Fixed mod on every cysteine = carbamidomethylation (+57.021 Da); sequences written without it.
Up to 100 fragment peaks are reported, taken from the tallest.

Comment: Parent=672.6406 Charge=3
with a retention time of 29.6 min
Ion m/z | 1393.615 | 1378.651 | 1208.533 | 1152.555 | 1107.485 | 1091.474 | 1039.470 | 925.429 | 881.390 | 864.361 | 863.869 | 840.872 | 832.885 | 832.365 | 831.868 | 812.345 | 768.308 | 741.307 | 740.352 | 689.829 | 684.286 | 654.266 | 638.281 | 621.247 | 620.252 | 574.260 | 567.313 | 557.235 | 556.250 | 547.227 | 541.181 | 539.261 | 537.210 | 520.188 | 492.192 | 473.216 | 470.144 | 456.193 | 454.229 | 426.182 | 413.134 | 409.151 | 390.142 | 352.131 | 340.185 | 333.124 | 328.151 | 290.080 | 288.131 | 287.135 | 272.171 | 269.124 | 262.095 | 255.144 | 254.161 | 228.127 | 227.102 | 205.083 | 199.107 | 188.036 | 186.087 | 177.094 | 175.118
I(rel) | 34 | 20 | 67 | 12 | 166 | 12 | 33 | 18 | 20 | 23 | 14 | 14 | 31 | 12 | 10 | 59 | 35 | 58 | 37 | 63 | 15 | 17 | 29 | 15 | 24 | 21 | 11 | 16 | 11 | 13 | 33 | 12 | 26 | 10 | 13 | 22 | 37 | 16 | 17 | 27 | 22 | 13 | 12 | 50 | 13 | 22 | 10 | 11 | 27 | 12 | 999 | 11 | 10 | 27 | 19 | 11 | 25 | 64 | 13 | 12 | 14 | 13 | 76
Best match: FGM[Oxidation]GQTPEINLAGHCDPR
Confidence: 0.99
Modified residues: oxidation on M3; Formula: C84H130N26O28S2; Matched intensity: 74%; Measured neutral mass: 2014.900 Da
Identified fragments: 175.118 y1, 272.171 y2, 547.227 y4, 684.286 y5, 741.307 y6, 812.345 y7, 925.429 y8, 1039.470 y9, 1152.555 y10, 1378.651 y12, 689.829 y12++, 740.352 y13++, 832.885 y15++, 352.131 b3, 409.151 b4, 537.210 b5, 864.361 b8, 1091.474 b10, 254.161 y2-H2O, 255.144 y2-NH3, 288.131 b3-CH4SO, 473.216 b5-CH4SO, 520.188 b5-NH3, 574.260 b6-CH4SO, 620.252 b6-H2O, 863.869 b16-H2O++, 186.087 int. GQ, 199.107 int. TP, 227.102 int. PE, 269.124 int. GQT-H2O, 287.135 int. GQT, 328.151 int. TPE, 333.124 int. M[Oxidation]GQ, 340.185 int. PEI, 390.142 int. GM[Oxidation]GQ, 454.229 int. PEIN, 470.144 int. GHCD, 567.313 int. PEINL

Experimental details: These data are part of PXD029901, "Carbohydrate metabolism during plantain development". Sample origin: Musa AAB Group. Digested with trypsin. Analysis was carried out on Q Exactive.